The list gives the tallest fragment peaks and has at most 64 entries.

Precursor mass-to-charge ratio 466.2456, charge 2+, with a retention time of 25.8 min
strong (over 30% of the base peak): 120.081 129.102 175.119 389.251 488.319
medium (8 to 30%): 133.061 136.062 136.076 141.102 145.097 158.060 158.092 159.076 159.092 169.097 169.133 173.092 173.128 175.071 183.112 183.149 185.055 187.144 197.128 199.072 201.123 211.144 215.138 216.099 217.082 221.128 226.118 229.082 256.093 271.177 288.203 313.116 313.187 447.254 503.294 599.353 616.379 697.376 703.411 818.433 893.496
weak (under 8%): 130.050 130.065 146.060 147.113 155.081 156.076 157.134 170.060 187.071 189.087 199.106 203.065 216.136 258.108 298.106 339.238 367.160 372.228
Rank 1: (ac)-ADSQVTLR
Probability: 99%
Runners-up: none in contention
Modifications: acetylation on the N-terminus
Monoisotopic mass: 930.4771 Da
Matched intensity: 29%
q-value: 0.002
Order taken from the database: none
Peaks accounted for: y1 at 175.12 | y2 at 288.20 | y3 at 389.25 | y4 at 488.32 | y5 at 616.38 | y6 at 703.41 | y7 at 818.43 | b2 at 229.08 | y1-NH3 at 158.09 | y2-NH3 at 271.18 | y3-NH3 at 372.23 | y5-NH3 at 599.35 | b3-H2O at 298.11

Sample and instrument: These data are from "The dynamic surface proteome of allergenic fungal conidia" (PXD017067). Experimental condition: organism: Alternaria alternata; material: resting conidia. Enzymatic digestion was performed using trypsin. The peptides were measured on Q Exactive.